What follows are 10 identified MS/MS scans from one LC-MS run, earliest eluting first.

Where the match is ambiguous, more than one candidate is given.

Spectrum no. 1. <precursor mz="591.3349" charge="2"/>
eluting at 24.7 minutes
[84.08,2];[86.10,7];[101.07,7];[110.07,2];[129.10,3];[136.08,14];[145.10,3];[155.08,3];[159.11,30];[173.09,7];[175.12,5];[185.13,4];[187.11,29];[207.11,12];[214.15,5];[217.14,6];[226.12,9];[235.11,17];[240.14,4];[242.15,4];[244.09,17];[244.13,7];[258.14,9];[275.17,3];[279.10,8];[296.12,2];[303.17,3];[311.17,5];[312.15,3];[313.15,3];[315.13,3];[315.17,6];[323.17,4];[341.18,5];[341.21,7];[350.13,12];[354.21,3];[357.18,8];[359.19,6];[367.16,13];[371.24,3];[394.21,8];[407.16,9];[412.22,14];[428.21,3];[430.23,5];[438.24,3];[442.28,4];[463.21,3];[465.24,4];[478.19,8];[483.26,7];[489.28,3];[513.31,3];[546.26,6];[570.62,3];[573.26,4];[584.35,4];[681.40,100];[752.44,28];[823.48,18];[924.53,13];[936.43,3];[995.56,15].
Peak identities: y(1) = 175.12, y(3) = 371.24, y(4) = 442.28, y(5) = 513.31, y(6) = 584.35, y(7) = 681.40, y(7)++ = 341.21, y(8) = 752.44, y(9) = 823.48, y(10) = 924.53, y(11) = 995.56, b(2) = 187.11, b(3) = 258.14, b(4) = 359.19, b(5) = 430.23, y(3)-NH3 = 354.21, y(11)-H2O++ = 489.28, b(3)-H2O = 240.14, b(5)-H2O = 412.22, b(6)-H2O = 483.26, a(2) = 159.11, AT-CO internal = 145.10, AT-H2O internal = 155.08, AT internal = 173.09, ATA-H2O internal = 226.12, ATA internal = 244.13, AAPA internal = 311.17, ATAA internal = 315.17
Top hit: SVATAAPAAAPVR
How sure: 99%
Next best: none

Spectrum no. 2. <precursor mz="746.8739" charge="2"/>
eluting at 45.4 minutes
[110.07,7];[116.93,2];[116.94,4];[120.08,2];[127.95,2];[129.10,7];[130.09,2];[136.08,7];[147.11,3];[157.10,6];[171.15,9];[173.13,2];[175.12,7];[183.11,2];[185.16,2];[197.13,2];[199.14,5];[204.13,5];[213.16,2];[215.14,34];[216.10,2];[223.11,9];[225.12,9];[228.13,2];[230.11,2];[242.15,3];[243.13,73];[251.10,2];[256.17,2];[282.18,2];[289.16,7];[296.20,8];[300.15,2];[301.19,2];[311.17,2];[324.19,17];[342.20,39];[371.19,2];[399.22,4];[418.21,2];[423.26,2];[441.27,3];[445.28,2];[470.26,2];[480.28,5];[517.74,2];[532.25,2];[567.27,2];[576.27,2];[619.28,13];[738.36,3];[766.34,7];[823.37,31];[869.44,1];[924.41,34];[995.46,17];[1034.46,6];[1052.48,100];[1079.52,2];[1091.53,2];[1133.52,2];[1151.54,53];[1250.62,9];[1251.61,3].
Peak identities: y(1) = 175.12, y(2) = 289.16, y(3) = 418.21, y(4) = 532.25, y(5) = 619.28, y(6) = 766.34, y(7) = 823.37, y(8) = 924.41, y(9) = 995.46, y(10) = 1052.48, y(11) = 1151.54, y(11)++ = 576.27, y(12) = 1250.62, b(2) = 243.13, b(3) = 342.20, b(4) = 441.27, y(10)-H2O = 1034.46, y(10)-H2O++ = 517.74, y(11)-H2O = 1133.52, y(11)-H2O++ = 567.27, b(2)-H2O = 225.12, b(3)-H2O = 324.19, b(4)-H2O = 423.26, b(5)-H2O = 480.28, a(2) = 215.14, prec-NH3++ = 738.36, VG-CO internal = 129.10, VG internal = 157.10, VV-CO internal = 171.15, LV-CO internal = 185.16, VV internal = 199.14, LV internal = 213.16, VGA internal = 228.13, GAT internal = 230.11, VVG internal = 256.17, immonium F = 120.08
Top hit: ELVVGATGFSNENR
How sure: 99%
Next best: none

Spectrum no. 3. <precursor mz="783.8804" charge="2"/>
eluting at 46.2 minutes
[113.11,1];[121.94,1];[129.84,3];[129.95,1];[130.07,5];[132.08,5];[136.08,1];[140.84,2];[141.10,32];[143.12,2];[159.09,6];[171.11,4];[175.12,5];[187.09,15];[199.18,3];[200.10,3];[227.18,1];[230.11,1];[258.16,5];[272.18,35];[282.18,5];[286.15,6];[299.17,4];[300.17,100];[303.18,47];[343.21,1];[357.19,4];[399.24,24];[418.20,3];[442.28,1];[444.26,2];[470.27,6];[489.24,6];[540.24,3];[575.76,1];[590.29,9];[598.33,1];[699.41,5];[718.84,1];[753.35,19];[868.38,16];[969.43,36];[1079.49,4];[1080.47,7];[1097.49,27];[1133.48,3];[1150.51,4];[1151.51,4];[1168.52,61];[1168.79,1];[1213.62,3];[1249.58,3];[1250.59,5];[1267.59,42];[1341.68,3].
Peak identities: y(1) = 175.12, y(2) = 303.18, y(3) = 418.20, y(4) = 489.24, y(5) = 590.29, y(6) = 753.35, y(7) = 868.38, y(8) = 969.43, y(9) = 1097.49, y(10) = 1168.52, y(11) = 1267.59, b(2) = 300.17, b(3) = 399.24, b(4) = 470.27, b(5) = 598.33, y(2)-NH3 = 286.15, y(9)-NH3 = 1080.47, y(9)-H2O++ = 540.24, y(10)-H2O = 1150.51, y(10)-H2O++ = 575.76, y(11)-H2O = 1249.58, a(2) = 272.18, a(4) = 442.28, VA-CO internal = 143.12, VA internal = 171.11, AQ internal = 200.10, QT internal = 230.11, VAQ internal = 299.17, WVA internal = 357.19, immonium Y = 136.08, immonium W = 159.09, y(10)-H2O isotope = 1151.51
Top hit: LWVAQTDYTADQR
How sure: 99%
Next best: none

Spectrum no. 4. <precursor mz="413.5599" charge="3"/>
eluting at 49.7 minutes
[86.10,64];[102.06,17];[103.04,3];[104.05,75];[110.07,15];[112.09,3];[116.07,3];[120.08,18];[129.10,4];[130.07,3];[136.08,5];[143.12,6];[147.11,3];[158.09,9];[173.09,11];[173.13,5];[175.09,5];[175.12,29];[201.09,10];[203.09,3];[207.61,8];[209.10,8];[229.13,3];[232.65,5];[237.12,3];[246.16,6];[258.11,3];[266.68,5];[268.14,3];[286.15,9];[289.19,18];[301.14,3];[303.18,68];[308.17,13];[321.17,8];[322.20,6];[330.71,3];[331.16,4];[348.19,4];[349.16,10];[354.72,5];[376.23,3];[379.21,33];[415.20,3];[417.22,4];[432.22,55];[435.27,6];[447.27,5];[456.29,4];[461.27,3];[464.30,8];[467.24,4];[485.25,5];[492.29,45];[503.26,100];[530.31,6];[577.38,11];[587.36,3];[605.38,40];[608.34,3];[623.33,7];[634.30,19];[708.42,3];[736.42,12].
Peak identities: y(1) = 175.12, y(2) = 246.16, y(3) = 303.18, y(4) = 432.22, y(5) = 503.26, y(6) = 634.30, b(3) = 308.17, b(4) = 379.21, b(5) = 492.29, b(6) = 605.38, b(7) = 736.42, y(1)-NH3 = 158.09, y(2)-NH3 = 229.13, y(3)-NH3 = 286.15, y(4)-H2O++ = 207.61, y(5)-H2O = 485.25, b(6)-H2O = 587.36, a(2) = 143.12, a(5) = 464.30, a(6) = 577.38, a(7) = 708.42, AE-CO internal = 173.09, MA-CO internal = 175.09, AE internal = 201.09, MA internal = 203.09, HA internal = 209.10, AEG internal = 258.11, IHAL internal = 435.27, immonium L/I = 86.10, immonium E = 102.06, immonium M = 104.05, immonium H = 110.07, immonium R-NH3 = 112.09
Top hit: GIHALLMAEGAR
How sure: 99%
Next best: none

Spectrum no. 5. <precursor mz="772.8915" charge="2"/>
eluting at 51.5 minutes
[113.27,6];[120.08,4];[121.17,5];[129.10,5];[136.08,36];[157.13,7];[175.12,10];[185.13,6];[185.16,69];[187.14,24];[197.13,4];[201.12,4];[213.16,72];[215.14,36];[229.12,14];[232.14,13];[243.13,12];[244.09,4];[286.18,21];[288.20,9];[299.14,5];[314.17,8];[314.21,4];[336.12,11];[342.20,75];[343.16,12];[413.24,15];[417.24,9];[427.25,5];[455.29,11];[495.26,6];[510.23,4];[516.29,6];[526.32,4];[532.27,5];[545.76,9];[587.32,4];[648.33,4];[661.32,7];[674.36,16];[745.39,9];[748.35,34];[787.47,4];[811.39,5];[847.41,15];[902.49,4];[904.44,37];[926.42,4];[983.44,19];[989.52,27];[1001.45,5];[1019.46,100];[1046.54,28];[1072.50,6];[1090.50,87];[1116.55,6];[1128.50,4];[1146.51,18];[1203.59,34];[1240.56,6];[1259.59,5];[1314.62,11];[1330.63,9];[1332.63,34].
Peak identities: y(1) = 175.12, y(2) = 288.20, y(3) = 417.24, y(4) = 532.27, y(5) = 661.32, y(6) = 748.35, y(7) = 847.41, y(8) = 904.44, y(9) = 1019.46, y(9)++ = 510.23, y(10) = 1090.50, y(10)++ = 545.76, y(11) = 1203.59, y(12) = 1332.63, b(2) = 213.16, b(3) = 342.20, b(4) = 455.29, b(5) = 526.32, y(9)-H2O = 1001.45, y(10)-H2O = 1072.50, y(12)-H2O = 1314.62, a(2) = 185.16, a(3) = 314.21, LA-CO internal = 157.13, LA internal = 185.13, VE-CO internal = 201.12, EL-CO internal = 215.14, VE internal = 229.12, EL internal = 243.13, ADG internal = 244.09, ELA internal = 314.17, ADGV internal = 343.16, VELA internal = 413.24
Top hit: IVELADGVSEDELR
How sure: 99%
Next best: none

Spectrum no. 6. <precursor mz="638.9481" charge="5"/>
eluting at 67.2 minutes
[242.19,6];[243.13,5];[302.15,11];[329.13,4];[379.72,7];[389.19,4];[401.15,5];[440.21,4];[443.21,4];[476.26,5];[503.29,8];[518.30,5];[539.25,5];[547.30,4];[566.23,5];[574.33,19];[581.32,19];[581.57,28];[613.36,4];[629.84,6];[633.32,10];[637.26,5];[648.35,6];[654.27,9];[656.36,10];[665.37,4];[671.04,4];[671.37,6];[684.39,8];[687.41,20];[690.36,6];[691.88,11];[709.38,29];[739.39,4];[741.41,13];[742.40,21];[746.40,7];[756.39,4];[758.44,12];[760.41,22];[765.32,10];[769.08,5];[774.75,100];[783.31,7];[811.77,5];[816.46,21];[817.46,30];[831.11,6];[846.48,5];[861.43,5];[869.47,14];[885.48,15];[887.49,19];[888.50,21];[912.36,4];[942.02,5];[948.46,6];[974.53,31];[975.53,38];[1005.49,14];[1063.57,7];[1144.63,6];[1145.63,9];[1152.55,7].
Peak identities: y(4) = 476.26, y(5) = 547.30, y(6) = 648.35, y(8) = 846.48, y(12)++ = 656.36, y(13)++ = 691.88, y(14)++ = 760.41, y(16)++ = 885.48, y(17)++ = 942.02, y(18)+++ = 671.04, y(19)++ = 1063.57, y(19)+++ = 709.38, y(20)+++ = 742.40, y(21)+++ = 774.75, b(2) = 242.19, b(5) = 613.36, b(6) = 684.39, b(7) = 741.41, b(8) = 869.47, QPVD internal = 440.21, LEEA internal = 443.21, PVDQLH internal = 690.36, y(18)+++ isotope = 671.37
Top hit: LKLEEAGQPVDQLHIHAPRPDVVTAGPFR
How sure: 99%
Next best: none
Likely also present: MGLSAELANTLR/2 at m/z 638.34, with b(3) = 302.15, b(4) = 389.19, y(4) = 503.29, y(5) = 574.33, y(6) = 687.41, y(7) = 816.46, y(8) = 887.49, y(9) = 974.53, y(11) = 1144.63

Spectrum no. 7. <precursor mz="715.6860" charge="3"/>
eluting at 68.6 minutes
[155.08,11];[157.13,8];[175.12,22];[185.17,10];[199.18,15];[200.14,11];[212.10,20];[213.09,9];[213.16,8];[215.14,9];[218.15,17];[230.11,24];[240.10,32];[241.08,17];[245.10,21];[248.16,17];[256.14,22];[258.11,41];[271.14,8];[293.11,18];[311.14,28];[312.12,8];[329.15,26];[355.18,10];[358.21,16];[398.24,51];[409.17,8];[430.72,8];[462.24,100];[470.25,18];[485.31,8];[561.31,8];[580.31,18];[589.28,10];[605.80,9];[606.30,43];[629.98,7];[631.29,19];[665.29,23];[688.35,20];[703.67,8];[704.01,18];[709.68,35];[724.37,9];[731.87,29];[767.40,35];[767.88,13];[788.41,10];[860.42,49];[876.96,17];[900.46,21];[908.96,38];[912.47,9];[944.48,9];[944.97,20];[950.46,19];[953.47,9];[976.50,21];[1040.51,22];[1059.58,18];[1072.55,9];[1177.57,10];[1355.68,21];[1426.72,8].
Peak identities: y(2) = 218.15, y(4) = 462.24, y(5) = 561.31, y(6) = 724.37, y(8) = 953.47, y(9) = 1040.51, y(10) = 1177.57, y(10)++ = 589.28, y(13)++ = 731.87, y(14)++ = 767.40, y(15)++ = 860.42, y(16)++ = 908.96, y(16)+++ = 606.30, y(17)++ = 944.48, y(17)+++ = 629.98, b(2) = 258.11, b(3) = 329.15, y(2)-H2O = 200.14, y(4)-CH4SO = 398.24, y(16)-CH4SO++ = 876.96, y(16)-NH3++ = 900.46, y(17)-CH4SO++ = 912.47, b(2)-H2O = 240.10, b(2)-NH3 = 241.08, b(3)-H2O = 311.14, b(3)-NH3 = 312.12, b(4)-NH3 = 409.17, b(6)-H2O = 665.29, b(9)-H2O = 950.46, a(2) = 230.11, prec-H2O+++ = 709.68, TL internal = 215.14, PM[Oxidation] internal = 245.10, APW internal = 355.18
Top hit: QEAPWATLAHSTQYVPM[Oxidation]AK
How sure: 99%
Next best: none

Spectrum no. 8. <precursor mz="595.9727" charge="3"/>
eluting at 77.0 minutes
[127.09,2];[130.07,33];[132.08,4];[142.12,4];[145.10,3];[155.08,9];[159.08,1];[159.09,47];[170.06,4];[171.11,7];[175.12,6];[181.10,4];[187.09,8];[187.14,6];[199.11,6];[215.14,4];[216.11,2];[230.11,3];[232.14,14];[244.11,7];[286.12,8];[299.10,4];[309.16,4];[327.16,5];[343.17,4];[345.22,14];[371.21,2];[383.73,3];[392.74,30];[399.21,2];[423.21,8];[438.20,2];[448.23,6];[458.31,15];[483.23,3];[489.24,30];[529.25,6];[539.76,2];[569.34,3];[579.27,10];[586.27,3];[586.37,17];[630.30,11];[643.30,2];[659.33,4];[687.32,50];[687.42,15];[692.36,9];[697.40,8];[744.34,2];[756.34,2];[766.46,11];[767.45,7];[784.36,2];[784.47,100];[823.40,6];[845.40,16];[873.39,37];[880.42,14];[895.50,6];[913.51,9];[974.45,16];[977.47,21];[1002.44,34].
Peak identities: y(1) = 175.12, y(2) = 232.14, y(3) = 345.22, y(4) = 458.31, y(5) = 586.37, y(6) = 687.42, y(7) = 784.47, y(7)++ = 392.74, y(8) = 913.51, b(3) = 343.17, b(4) = 529.25, b(5) = 630.30, b(6) = 687.32, b(7) = 873.39, b(8) = 1002.44, y(5)-NH3 = 569.34, y(7)-H2O = 766.46, y(7)-H2O++ = 383.73, y(8)-H2O = 895.50, a(6) = 659.33, a(7) = 845.40, a(8) = 974.45, TG internal = 159.08, LG internal = 171.11, PT-H2O internal = 181.10, PT internal = 199.11, GW-CO internal = 216.11, TQ internal = 230.11, GW internal = 244.11, PTQ-H2O internal = 309.16, PTQ internal = 327.16, immonium W = 159.09
Top hit: RGEWTGWEPTQLLGR
How sure: 99%
Next best: none

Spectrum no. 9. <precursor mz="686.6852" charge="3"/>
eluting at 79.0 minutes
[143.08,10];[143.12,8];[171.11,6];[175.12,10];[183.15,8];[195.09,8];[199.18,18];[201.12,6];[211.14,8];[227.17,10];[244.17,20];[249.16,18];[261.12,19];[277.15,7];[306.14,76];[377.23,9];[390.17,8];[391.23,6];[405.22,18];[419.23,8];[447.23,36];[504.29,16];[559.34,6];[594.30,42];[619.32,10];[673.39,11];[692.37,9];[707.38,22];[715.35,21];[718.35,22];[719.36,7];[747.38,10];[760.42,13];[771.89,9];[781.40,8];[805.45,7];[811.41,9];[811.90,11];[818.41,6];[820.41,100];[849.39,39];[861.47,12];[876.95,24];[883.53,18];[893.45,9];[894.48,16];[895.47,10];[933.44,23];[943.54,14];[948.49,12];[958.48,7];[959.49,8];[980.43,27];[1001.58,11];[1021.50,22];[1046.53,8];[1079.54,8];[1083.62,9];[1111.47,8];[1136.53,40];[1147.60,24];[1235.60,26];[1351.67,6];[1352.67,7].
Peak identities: y(1) = 175.12, y(5) = 447.23, y(6) = 594.30, y(7) = 707.38, y(9) = 893.45, y(11) = 1021.50, y(12) = 1136.53, y(13) = 1235.60, y(15)++ = 715.35, y(16)++ = 771.89, y(17)++ = 820.41, y(18)++ = 876.95, y(19)++ = 958.48, b(2) = 143.08, b(3) = 306.14, b(4) = 419.23, b(14) = 1351.67, y(17)-H2O++ = 811.41, y(17)-NH3++ = 811.90, a(4) = 391.23, LG-CO internal = 143.12, LG internal = 171.11, LP-CO internal = 183.15, GH internal = 195.09, LP internal = 211.14, YL-CO internal = 249.16, YL internal = 277.15, PLGH internal = 405.22, PLGHV internal = 504.29, PLGHVD internal = 619.32, b(14) isotope = 1352.67
Top hit: AAYLPLGHVDGAADLFGSGAR
How sure: 99%
Next best: none

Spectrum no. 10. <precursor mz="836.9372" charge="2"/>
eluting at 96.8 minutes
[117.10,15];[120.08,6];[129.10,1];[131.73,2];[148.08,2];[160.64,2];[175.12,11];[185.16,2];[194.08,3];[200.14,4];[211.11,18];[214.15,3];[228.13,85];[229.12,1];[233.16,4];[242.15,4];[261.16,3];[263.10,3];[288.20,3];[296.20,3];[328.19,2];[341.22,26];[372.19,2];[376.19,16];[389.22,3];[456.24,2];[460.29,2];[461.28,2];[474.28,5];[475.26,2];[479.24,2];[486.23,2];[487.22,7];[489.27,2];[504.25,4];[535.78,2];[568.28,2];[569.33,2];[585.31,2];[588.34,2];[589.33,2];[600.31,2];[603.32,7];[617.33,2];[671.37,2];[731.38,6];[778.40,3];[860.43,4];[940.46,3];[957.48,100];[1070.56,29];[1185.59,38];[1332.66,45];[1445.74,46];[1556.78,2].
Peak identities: y(1) = 175.12, y(2) = 288.20, y(3) = 474.28, y(5) = 731.38, y(6) = 860.43, y(7) = 957.48, y(7)++ = 479.24, y(8)++ = 535.78, y(9) = 1185.59, y(10) = 1332.66, y(11) = 1445.74, b(2) = 228.13, b(3) = 341.22, b(5) = 603.32, y(7)-NH3 = 940.46, y(12)-NH3 = 1556.78, y(12)-H2O++ = 778.40, b(2)-NH3 = 211.11, b(5)-H2O = 585.31, a(2) = 200.14, QL-CO internal = 214.15, DL internal = 229.12, LF-CO internal = 233.16, QL internal = 242.15, LF internal = 261.16, FD internal = 263.10, LFD internal = 376.19, QLF internal = 389.22, LFDL internal = 489.27, QLFD internal = 504.25, immonium F = 120.08
Top hit: VQLFDLPEQEWLR
How sure: 99%
Next best: none

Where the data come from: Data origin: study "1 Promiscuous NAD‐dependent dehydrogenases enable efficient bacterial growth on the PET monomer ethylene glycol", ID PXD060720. This one is from Paracoccus denitrificans SD1. Experimental condition: material: cells. Digested with trypsin. Instrument and fragmentation method: Orbitrap Exploris 480, HCD.